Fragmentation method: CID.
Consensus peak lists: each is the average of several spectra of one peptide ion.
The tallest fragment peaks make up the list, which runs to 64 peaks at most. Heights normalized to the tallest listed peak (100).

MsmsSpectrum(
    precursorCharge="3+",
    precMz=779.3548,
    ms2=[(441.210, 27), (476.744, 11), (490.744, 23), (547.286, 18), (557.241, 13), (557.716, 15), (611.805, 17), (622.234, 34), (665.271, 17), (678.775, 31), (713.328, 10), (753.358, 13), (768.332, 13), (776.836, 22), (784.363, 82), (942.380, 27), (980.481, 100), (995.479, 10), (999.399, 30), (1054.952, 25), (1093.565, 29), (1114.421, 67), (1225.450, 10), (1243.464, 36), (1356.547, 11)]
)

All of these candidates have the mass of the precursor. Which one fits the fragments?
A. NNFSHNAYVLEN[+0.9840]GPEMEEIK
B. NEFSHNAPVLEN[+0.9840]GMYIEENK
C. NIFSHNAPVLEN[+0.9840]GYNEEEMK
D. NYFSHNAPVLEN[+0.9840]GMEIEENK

Result: C, NIFSHNAPVLEN[+0.9840]GYNEEEMK. Matched b and y fragment ions: 0 for A, 0 for B, 19 for C and 0 for D.

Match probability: 0.99
Labelled peaks: y5 = 665.271 | y7 +YN = 942.380 | y8 +G = 999.399 | y9 +N[+0.9840] = 1114.421 | y9++ = 557.716 | y10 +E = 1243.464 | y10++ = 622.234 | y11 +L = 1356.547 | y11++ = 678.775 | y13++ +PV = 776.836 | y18++ = 1054.952 | b6 = 713.328 | b7 +A = 784.363 | b8++ +P = 441.210 | b9 +V = 980.481 | b9++ = 490.744 | b10 +L = 1093.565 | b10++ = 547.286 | b11++ +E = 611.805 | y10-H2O = 1225.450